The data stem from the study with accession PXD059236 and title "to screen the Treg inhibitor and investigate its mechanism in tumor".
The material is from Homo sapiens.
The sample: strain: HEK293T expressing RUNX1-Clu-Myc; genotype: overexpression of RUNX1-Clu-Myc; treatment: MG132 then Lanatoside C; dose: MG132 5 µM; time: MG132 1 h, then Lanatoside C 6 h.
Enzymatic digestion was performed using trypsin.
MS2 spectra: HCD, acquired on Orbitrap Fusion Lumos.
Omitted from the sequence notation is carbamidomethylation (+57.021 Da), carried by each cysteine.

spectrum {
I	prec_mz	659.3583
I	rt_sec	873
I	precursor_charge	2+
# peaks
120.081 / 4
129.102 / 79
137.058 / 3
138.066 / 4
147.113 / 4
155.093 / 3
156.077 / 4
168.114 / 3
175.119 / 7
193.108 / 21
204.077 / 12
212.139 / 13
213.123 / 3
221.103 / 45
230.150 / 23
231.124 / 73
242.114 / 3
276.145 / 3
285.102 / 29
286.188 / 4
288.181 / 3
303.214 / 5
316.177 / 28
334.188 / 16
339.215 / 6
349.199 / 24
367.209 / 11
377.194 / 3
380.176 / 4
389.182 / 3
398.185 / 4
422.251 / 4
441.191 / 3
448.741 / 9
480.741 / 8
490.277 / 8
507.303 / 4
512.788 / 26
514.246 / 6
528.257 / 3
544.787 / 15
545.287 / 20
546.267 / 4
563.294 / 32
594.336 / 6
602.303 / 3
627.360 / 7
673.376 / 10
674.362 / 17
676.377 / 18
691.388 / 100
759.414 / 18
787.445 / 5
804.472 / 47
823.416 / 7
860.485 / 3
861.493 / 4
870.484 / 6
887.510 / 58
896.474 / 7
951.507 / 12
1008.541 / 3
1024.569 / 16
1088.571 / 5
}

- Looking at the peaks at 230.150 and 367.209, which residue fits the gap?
  It works out to 137.059, which fits histidine (H) (residue mass 137.059).

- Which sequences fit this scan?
  TKHM[Oxidation]LPSGFRK - 0.99

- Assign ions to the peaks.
  120.081 -> imm. F, 129.102 -> y1-18, 147.113 -> y1, 212.139 -> b2-18, 213.123 -> b2-17, 230.150 -> b2, 242.114 -> int. PSG, 286.188 -> y2-17, 303.214 -> y2, 339.215 -> a3, 349.199 -> b3-18, 367.209 -> b3, 389.182 -> int. PSGF, 398.185 -> int. HM[Oxidation]L, 490.277 -> y4-17, 507.303 -> y4, 512.788 -> y9-64^2, 514.246 -> b4, 544.787 -> y9^2, 545.287 -> int. PSGFR, 594.336 -> y5, 627.360 -> precursor-64^2, 673.376 -> y6-18, 674.362 -> y6-17, 691.388 -> y6, 787.445 -> y7-17, 804.472 -> y7, 887.510 -> y8-64, 951.507 -> y8, 1024.569 -> y9-64, 1088.571 -> y9

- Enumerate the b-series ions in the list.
  b2, b3 and b4.